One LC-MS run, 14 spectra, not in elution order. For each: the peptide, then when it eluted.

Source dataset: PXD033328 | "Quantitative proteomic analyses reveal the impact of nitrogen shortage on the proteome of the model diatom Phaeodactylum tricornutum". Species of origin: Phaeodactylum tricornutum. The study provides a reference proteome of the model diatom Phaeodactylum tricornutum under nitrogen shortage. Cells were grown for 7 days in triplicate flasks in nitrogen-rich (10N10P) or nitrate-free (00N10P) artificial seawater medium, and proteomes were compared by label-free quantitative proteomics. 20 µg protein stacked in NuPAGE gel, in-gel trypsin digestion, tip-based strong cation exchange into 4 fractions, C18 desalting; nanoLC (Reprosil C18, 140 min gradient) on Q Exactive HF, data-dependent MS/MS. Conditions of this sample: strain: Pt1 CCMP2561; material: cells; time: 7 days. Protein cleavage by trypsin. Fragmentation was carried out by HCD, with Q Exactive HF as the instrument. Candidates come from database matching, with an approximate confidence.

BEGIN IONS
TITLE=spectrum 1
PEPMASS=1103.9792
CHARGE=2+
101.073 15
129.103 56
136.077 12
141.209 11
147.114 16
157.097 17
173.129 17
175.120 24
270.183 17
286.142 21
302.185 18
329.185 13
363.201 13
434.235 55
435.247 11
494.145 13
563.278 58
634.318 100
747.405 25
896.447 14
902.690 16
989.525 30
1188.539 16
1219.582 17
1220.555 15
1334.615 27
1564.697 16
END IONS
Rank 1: IGVEEDDDDDDELLAEATSR
Probability: 0.99
Labelled peaks: int GV-CO at 129.103 | int GV at 157.097 | y1+ at 175.120 | b3+ at 270.183 | int GVE at 286.142 | y3+ at 363.201 | y4+ at 434.235 | y5+ at 563.278 | y6+ at 634.318 | y7+ at 747.405 | y9+ at 989.525 | y11+ at 1219.582 | y12+ at 1334.615
tR = 68.6 min

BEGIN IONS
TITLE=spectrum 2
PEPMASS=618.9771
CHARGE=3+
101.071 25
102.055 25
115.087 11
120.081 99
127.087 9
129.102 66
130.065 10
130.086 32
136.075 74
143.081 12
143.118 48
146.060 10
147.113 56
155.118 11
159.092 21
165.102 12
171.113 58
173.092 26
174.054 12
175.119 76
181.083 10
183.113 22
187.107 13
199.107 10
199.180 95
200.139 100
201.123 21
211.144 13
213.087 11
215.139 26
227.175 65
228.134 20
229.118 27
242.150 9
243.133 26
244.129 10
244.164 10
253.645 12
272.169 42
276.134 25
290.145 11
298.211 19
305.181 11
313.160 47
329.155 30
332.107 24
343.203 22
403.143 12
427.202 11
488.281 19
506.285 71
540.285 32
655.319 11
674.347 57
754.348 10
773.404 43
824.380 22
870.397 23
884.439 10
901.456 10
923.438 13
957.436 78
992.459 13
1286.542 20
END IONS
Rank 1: LLAVATDDVSSQDLHDR
Probability: 0.99
Labelled peaks: Imm-Q at 101.071 | y1+ at 175.119 | a2+ at 199.180 | b2+ at 227.175 | int AVA at 242.150 | y2+ at 290.145 | b3+ at 298.211 | int TDD at 332.107 | int ATDD at 403.143 | y3+ at 427.202 | y4+ at 540.285 | y5+ at 655.319 | y7+ at 870.397 | y8+ at 957.436 | y11+ at 1286.542
tR = 40.6 min

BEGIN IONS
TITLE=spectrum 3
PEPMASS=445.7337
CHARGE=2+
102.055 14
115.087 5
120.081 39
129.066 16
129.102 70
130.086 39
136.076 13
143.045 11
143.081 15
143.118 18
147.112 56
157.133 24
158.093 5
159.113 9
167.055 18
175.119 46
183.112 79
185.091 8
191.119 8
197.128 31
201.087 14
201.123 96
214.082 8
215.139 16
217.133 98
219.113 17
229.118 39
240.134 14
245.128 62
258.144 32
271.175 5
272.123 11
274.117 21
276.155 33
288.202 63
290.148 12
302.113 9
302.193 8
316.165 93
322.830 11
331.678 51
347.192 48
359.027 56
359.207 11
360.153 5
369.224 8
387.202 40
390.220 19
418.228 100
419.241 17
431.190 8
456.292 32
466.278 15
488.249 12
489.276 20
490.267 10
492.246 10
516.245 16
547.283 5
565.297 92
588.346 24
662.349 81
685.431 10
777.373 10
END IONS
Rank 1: LDPFAAEK
Probability: 0.99
Labelled peaks: Imm-E at 102.055 | Imm-F at 120.081 | y1-H2O+ at 129.102 | y1-NH3+ at 130.086 | y1+ at 147.112 | a2+ at 201.123 | b2+ at 229.118 | y2-H2O+ at 258.144 | int AAE at 272.123 | y2+ at 276.155 | int FAA at 290.148 | int PFA at 316.165 | y6++ at 331.678 | y3+ at 347.192 | int DPF at 360.153 | int PFAA at 387.202 | y4+ at 418.228 | int DPFA at 431.190 | int PFAAE at 516.245 | y5-H2O+ at 547.283 | y5+ at 565.297 | y6+ at 662.349 | y7+ at 777.373
tR = 35.2 min

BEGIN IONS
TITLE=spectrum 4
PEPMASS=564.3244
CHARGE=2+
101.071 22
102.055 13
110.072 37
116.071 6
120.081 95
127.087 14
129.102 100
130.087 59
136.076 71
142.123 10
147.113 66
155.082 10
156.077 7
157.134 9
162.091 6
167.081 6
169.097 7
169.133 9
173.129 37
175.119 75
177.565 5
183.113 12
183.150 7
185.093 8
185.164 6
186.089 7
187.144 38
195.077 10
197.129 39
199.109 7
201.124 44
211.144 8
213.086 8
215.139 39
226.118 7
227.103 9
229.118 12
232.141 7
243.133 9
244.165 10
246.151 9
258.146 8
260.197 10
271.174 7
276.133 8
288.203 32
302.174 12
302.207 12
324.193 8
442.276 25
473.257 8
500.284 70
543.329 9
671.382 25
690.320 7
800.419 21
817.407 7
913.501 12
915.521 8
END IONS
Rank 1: LTLEQTPLGR
Probability: 0.99
Labelled peaks: Imm-Q at 101.071 | Imm-E at 102.055 | y1+ at 175.119 | a2+ at 187.144 | b2-H2O+ at 197.129 | b2+ at 215.139 | y2+ at 232.141 | y4+ at 442.276 | y5+ at 543.329 | y6+ at 671.382 | y7+ at 800.419 | y8+ at 913.501
tR = 47.1 min

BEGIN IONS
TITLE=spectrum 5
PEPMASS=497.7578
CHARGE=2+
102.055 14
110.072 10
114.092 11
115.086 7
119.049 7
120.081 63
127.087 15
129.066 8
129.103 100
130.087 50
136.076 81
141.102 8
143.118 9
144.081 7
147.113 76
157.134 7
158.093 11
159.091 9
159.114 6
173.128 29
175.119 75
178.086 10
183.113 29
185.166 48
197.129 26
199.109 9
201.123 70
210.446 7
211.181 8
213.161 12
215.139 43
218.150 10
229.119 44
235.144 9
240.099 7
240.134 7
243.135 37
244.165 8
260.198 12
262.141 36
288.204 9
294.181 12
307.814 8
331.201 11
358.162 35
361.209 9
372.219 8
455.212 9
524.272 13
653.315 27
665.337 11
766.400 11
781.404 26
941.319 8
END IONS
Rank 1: LDLEYVDK
Probability: 0.99
Labelled peaks: Imm-E at 102.055 | y1-H2O+ at 129.103 | y1-NH3+ at 130.087 | Imm-Y at 136.076 | y1+ at 147.113 | a2+ at 201.123 | b2+ at 229.119 | y2+ at 262.141 | int DLE at 358.162 | y3+ at 361.209 | y4+ at 524.272 | y5+ at 653.315 | y6+ at 766.400
tR = 43.4 min

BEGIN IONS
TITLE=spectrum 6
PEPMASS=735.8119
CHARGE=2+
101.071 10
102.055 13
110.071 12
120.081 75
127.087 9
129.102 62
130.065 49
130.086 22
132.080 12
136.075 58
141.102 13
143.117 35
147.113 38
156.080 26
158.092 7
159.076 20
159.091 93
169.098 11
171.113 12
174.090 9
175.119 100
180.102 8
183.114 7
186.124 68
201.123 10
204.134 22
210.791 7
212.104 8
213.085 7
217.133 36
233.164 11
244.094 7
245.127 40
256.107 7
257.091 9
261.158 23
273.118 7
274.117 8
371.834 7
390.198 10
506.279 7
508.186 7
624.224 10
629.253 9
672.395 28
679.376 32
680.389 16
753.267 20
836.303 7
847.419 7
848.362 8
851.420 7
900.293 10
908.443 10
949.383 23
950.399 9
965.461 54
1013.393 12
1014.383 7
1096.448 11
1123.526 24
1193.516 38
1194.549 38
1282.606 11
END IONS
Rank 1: NVPFLM[Oxidation]EC[Carbamidomethyl]C[Carbamidomethyl]ER
Probability: 0.99
Labelled peaks: Imm-E at 102.055 | Imm-F at 120.081 | y1-NH3+ at 158.092 | y1+ at 175.119 | a2+ at 186.124 | y4+ at 624.224 | y9++ at 629.253 | y5+ at 753.267 | y6-CH4SO+ at 836.303 | b7+ at 847.419 | y6+ at 900.293 | y7-CH4SO+ at 949.383 | y7+ at 1013.393 | y9-CH4SO+ at 1193.516
tR = 51.4 min

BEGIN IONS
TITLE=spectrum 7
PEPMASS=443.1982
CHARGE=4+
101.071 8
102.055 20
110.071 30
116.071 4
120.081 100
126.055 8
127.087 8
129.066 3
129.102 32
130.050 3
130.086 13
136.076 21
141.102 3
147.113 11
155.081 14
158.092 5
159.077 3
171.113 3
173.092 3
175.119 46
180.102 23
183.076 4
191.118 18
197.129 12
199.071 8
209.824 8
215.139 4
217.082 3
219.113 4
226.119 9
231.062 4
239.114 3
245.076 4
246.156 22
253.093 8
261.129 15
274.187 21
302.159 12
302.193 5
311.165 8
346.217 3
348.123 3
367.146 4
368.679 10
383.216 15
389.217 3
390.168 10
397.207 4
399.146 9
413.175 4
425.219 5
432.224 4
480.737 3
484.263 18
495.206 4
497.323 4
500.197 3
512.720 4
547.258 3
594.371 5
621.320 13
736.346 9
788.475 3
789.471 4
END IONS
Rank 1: LM[Oxidation]EATDDELDHTHAR
Probability: 0.99
Labelled peaks: Imm-E at 102.055 | Imm-H at 110.071 | y1-NH3+ at 158.092 | y1+ at 175.119 | b2-CH4SO+ at 197.129 | y2+ at 246.156 | b2+ at 261.129 | y5-H2O++ at 302.159 | y5++ at 311.165 | int M[Oxidation]EA at 348.123 | y6++ at 368.679 | y3+ at 383.216 | b3+ at 390.168 | b4-CH4SO+ at 397.207 | y7++ at 425.219 | y8-H2O++ at 480.737 | y4+ at 484.263 | y9++ at 547.258 | y5+ at 621.320 | y6+ at 736.346
tR = 14.5 min

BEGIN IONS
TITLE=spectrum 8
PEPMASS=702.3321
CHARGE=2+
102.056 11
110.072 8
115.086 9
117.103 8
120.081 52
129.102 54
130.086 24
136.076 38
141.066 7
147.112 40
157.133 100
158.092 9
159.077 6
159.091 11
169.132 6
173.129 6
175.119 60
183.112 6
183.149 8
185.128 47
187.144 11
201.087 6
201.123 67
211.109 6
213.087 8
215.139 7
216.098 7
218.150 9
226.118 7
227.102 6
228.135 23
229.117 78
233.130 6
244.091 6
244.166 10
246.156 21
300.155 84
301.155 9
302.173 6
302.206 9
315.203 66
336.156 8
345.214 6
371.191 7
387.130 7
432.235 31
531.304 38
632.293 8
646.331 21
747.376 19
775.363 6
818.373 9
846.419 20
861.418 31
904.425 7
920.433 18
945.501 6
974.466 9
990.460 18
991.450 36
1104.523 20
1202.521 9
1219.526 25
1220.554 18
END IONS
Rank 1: ALDNENTDVWAR
Probability: 0.99
Labelled peaks: Imm-E at 102.056 | a2+ at 157.133 | y1-NH3+ at 158.092 | Imm-W at 159.091 | y1+ at 175.119 | b2+ at 185.128 | int LD-CO at 201.123 | int NT at 216.098 | int LD at 229.117 | int NE at 244.091 | y2+ at 246.156 | b3+ at 300.155 | y3+ at 432.235 | y4+ at 531.304 | y5+ at 646.331 | y6+ at 747.376 | y7+ at 861.418 | y8+ at 990.460 | y10-NH3+ at 1202.521 | y10+ at 1219.526
tR = 38.8 min

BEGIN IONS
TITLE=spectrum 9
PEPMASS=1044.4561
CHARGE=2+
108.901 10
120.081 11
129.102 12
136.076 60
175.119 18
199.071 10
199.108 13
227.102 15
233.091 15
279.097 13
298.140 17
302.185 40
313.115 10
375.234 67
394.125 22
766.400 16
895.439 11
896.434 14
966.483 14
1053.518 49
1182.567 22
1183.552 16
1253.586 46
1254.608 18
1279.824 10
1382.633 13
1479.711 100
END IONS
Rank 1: YDDTNPEAESAEYIDSLR
Probability: 0.99
Labelled peaks: Imm-Y at 136.076 | y1+ at 175.119 | int PE-CO at 199.108 | int PE at 227.102 | b2+ at 279.097 | int PEA at 298.140 | y3+ at 375.234 | b3+ at 394.125 | y6+ at 766.400 | y7+ at 895.439 | y8+ at 966.483 | y9+ at 1053.518 | y10+ at 1182.567 | y11+ at 1253.586 | y12+ at 1382.633 | y13+ at 1479.711
tR = 72.9 min

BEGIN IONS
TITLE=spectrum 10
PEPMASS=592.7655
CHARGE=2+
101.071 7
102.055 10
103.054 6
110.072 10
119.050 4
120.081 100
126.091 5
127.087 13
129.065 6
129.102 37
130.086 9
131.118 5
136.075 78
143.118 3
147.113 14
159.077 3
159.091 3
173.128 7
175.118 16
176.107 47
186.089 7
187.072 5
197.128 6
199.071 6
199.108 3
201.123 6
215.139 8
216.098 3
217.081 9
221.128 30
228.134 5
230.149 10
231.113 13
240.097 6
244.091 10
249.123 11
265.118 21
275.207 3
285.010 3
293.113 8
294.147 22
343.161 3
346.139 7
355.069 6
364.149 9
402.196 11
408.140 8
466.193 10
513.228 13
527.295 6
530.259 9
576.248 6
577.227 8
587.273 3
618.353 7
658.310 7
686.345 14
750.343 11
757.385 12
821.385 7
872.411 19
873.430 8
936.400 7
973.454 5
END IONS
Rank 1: FTDAGVQGDM[Oxidation]K
Probability: 0.99
Labelled peaks: Imm-Q at 101.071 | Imm-F at 120.081 | y1-H2O+ at 129.102 | y1-NH3+ at 130.086 | y1+ at 147.113 | a2+ at 221.128 | int AGV at 228.134 | y2-CH4SO+ at 230.149 | b2-H2O+ at 231.113 | int DAG at 244.091 | b2+ at 249.123 | y2+ at 294.147 | int DAGV at 343.161 | b3-H2O+ at 346.139 | b3+ at 364.149 | y4-CH4SO+ at 402.196 | y4+ at 466.193 | y5-CH4SO+ at 530.259 | y5-H2O+ at 576.248 | y5-NH3+ at 577.227 | y7-CH4SO+ at 686.345 | y7+ at 750.343 | y8-CH4SO+ at 757.385 | y8+ at 821.385 | y9-CH4SO+ at 872.411 | y9+ at 936.400 | y10-CH4SO+ at 973.454
tR = 14.6 min

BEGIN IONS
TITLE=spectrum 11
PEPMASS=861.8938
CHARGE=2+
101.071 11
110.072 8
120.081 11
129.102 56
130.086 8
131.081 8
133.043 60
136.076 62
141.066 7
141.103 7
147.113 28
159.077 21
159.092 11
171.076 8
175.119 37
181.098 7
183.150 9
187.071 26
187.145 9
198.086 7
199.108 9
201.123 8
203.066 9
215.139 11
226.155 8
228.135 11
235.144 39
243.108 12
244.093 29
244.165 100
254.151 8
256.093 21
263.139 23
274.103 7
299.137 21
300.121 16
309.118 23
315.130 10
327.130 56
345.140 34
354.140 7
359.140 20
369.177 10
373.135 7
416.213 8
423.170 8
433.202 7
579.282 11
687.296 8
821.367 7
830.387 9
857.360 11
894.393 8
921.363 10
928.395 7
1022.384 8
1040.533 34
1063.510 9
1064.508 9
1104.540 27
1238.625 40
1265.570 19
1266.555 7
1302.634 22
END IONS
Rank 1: ADGTISDLENQYGDPK
Probability: 0.99
Labelled peaks: Imm-Q at 101.071 | y1-H2O+ at 129.102 | y1-NH3+ at 130.086 | Imm-Y at 136.076 | y1+ at 147.113 | a2+ at 159.077 | b2+ at 187.071 | y2-H2O+ at 226.155 | b3+ at 244.093 | y2+ at 244.165 | int DGT-H2O at 256.093 | int DGT at 274.103 | b4-H2O+ at 327.130 | b4+ at 345.140 | y4+ at 416.213 | y5+ at 579.282 | y7+ at 821.367 | y9+ at 1063.510 | y9+ 13C at 1064.508 | y11+ at 1265.570
tR = 46.9 min

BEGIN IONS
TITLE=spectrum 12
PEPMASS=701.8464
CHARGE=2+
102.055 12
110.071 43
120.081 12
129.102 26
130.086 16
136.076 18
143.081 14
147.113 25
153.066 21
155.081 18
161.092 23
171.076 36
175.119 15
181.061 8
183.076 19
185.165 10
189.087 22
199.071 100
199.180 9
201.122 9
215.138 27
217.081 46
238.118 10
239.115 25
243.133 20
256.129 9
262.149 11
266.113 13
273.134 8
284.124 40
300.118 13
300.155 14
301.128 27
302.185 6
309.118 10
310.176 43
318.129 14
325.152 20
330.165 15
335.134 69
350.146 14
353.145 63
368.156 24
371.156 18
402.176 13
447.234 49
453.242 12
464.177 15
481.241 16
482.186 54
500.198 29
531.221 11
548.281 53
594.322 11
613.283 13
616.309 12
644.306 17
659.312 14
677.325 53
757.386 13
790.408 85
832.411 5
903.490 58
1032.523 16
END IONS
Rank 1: [Gln->pyro-Glu]-QATSELLETHYK
Probability: 0.99
Labelled peaks: Imm-E at 102.055 | Imm-H at 110.071 | y1-H2O+ at 129.102 | y1-NH3+ at 130.086 | Imm-Y at 136.076 | y1+ at 147.113 | a2+ at 155.081 | int TS-CO at 161.092 | int TS-H2O at 171.076 | b2+ at 183.076 | int TS at 189.087 | int SE-H2O at 199.071 | int EL-CO at 215.138 | int SE at 217.081 | int TH at 239.115 | int EL at 243.133 | a3+ at 256.129 | b3-H2O+ at 266.113 | int HY-CO at 273.134 | b3+ at 284.124 | int TSE-H2O at 300.118 | int HY at 301.128 | y2+ at 310.176 | int TSE at 318.129 | int SEL at 330.165 | int ETH-H2O at 350.146 | b4-H2O+ at 353.145 | int ETH at 368.156 | b4+ at 371.156 | int THY at 402.176 | y3+ at 447.234 | int LETH at 481.241 | b5-H2O+ at 482.186 | b5+ at 500.198 | int ETHY at 531.221 | y4+ at 548.281 | b6+ at 613.283 | y5-H2O+ at 659.312 | y5+ at 677.325 | y6+ at 790.408 | y7+ at 903.490
tR = 46.4 min

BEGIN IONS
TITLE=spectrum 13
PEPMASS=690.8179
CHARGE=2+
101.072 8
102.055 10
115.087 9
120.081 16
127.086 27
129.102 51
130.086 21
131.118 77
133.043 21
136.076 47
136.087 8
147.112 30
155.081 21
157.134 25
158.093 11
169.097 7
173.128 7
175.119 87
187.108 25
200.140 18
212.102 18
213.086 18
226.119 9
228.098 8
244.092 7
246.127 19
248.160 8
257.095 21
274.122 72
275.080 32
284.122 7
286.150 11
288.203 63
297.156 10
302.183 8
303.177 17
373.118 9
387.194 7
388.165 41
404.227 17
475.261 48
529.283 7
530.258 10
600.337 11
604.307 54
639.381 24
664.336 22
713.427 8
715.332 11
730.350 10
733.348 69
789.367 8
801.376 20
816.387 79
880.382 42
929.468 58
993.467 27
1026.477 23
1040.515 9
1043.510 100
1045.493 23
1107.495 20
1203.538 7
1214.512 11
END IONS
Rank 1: LC[Carbamidomethyl]NLM[Oxidation]EEATQR
Probability: 0.99
Labelled peaks: Imm-Q at 101.072 | Imm-E at 102.055 | Imm-C(cam) at 133.043 | y1-NH3+ at 158.093 | y1+ at 175.119 | a2+ at 246.127 | b2+ at 274.122 | y2-NH3+ at 286.150 | y2+ at 303.177 | b3+ at 388.165 | y3+ at 404.227 | y4+ at 475.261 | y5+ at 604.307 | y6-H2O+ at 715.332 | y6+ at 733.348 | y7-CH4SO+ at 816.387 | y7+ at 880.382 | y8-CH4SO+ at 929.468 | y8+ at 993.467 | y9-CH4SO+ at 1043.510 | y10-CH4SO+ at 1203.538
tR = 21.6 min

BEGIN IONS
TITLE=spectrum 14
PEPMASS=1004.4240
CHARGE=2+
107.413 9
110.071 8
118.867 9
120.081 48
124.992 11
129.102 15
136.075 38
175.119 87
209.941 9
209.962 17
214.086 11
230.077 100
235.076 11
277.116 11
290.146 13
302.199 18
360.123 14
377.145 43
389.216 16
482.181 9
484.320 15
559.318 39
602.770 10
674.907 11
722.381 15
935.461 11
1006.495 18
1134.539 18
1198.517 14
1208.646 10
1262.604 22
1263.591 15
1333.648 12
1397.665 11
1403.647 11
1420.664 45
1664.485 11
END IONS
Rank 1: DNFM[Oxidation]SAQEAM[Oxidation]EYGLVDR
Probability: 0.99
Labelled peaks: Imm-F at 120.081 | Imm-Y at 136.075 | y1+ at 175.119 | b2+ at 230.077 | int M[Oxidation]S at 235.076 | y2+ at 290.146 | b3-NH3+ at 360.123 | b3+ at 377.145 | y3+ at 389.216 | y5+ at 559.318 | y6+ at 722.381 | y10-CH4SO+ at 1134.539 | y11-CH4SO+ at 1262.604 | y13-CH4SO+ at 1420.664
tR = 53.2 min